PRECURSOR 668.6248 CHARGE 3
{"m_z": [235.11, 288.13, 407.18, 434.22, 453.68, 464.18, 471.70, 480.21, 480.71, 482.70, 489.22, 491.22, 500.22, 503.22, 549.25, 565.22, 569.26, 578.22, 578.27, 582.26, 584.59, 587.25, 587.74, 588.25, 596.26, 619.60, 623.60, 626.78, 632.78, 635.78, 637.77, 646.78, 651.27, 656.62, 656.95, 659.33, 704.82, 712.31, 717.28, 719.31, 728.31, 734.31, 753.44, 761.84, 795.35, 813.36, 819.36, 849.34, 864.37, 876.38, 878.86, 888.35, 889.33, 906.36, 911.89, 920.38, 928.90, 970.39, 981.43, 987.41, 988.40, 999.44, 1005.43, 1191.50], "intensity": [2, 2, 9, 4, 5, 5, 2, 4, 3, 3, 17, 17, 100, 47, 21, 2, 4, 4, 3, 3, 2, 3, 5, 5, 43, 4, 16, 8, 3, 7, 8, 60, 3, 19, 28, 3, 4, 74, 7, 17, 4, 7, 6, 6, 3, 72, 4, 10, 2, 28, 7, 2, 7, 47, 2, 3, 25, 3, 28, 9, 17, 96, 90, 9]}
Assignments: y4 (434.22), y5 +D (549.25), y6 +Y (712.31), y7 +T (813.36), y7++ (407.18), y8 +W (999.44), y8++ (500.22), y10++ +GV (578.27), y11++ +D (635.78), b2 +YA (235.11), b4 +ND (464.18), b5 +N (578.22), b7 +GV (734.31), b8 +D (849.34), b9 +G (906.36), b10 +V (1005.43), b11 +W (1191.50), y7-H2O (795.35), y8-H2O (981.43), y8-H2O++ (491.22), y10-H2O++ (569.26), y11-H2O++ (626.78), y13-H2O++ (704.82), y14-H2O++ (761.84), y15-H2O++ (819.36), y16-H2O++ (876.38), y17-H2O++ (911.89), b7-NH3 (717.28), b9-H2O (888.35), b9-NH3 (889.33), b10-H2O (987.41), b10-NH3 (988.40), int WT (288.13)
Sequence: YANDNGVDGVWTYDDATK
ID confidence: 99%
PTMs: none
Elemental formula: C87H122N22O33
Calculated monoisotopic mass: 2002.8545 Da
Precursor mass error: -0.9 ppm
Matched intensity: 67%
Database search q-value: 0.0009
Measured neutral mass: 2002.853 Da
Stretches of unproven order: Y1-A2, N3-D4, G6-V7, D15-K18

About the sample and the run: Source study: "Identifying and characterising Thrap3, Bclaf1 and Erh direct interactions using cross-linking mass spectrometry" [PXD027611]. Sample: Mus musculus. Recorded for this sample: strain: mouse embryonic stem cells; material: nuclear extract; treatment: DSSO cross-linking; extract: anti-ARID1A immunoprecipitation, high-pH reversed-phase fractionated. Digest: trypsin. Mass spectrometer Orbitrap Fusion Lumos, fragmentation CID.